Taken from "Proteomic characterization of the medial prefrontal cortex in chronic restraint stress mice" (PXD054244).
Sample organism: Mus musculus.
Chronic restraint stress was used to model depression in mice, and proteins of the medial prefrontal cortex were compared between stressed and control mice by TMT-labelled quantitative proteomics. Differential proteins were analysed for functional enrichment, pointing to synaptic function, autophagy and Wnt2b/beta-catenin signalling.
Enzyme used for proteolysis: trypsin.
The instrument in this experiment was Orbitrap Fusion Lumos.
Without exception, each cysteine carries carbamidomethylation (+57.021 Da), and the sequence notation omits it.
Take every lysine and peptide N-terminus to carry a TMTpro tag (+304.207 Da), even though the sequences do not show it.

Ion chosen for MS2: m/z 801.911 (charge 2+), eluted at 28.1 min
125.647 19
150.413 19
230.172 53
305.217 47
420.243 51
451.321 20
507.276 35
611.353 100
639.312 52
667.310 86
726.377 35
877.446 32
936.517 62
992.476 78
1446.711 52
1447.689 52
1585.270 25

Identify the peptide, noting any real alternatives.
DSCPLDCK
Chance of being right: 0.99
Competing matches: nothing close

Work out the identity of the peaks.
305.217 tag ion, 420.243 b1, 451.321 y1, 507.276 b2, 611.353 y2, 639.312 a3, 667.310 b3, 726.377 y3, 877.446 b5, 936.517 y5, 992.476 b6